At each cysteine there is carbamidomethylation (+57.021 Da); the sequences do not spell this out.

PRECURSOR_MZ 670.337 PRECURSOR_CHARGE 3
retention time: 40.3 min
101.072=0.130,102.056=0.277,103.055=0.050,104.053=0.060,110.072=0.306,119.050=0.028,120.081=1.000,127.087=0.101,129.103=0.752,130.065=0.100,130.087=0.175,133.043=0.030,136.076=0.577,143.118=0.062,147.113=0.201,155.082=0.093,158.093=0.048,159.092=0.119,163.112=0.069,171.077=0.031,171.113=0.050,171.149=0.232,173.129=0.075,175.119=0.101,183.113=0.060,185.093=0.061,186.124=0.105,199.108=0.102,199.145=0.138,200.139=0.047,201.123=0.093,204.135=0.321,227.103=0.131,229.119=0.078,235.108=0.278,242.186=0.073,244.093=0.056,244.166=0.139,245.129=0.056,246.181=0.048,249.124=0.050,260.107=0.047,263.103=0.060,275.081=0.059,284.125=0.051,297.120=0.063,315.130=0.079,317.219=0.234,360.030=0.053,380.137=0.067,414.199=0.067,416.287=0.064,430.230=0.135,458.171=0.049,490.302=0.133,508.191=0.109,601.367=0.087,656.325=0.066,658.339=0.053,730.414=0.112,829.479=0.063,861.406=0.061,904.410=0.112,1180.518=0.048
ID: LKSDVDMDFEVENAVLGK
How sure: firm, 99%
Also possible: nothing close
Modifications: none | Elemental formula: C87H141N21O31S | Theoretical neutral mass: 2007.9823 Da | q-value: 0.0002 | Protein: Coagulation factor XIII A chain (F13A1, F6UZI2) | Species: Equus caballus
Fragment matches:
102.056  immonium E
104.053  immonium M
120.081  immonium F
129.103  y1-H2O
130.087  y1-NH3
147.113  y1
186.124  y2-H2O
204.135  y2
242.186  b2
244.166  y5^2
297.120  internal-ENA-H2O
315.130  internal-ENA
317.219  y3
414.199  internal-VENA
416.287  y4
430.230  internal-KSDV
601.367  y6
658.339  b6
730.414  y7
829.479  y8
904.410  b8
1180.518  b10

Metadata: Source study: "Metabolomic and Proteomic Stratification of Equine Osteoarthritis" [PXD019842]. In terms of species, the sample is from Equus caballus. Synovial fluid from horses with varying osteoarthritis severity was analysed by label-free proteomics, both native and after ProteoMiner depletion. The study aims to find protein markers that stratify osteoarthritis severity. Experimental condition: material: synovial fluid; extract: native (no depletion). Proteins were proteolysed with trypsin. MS used: Q Exactive.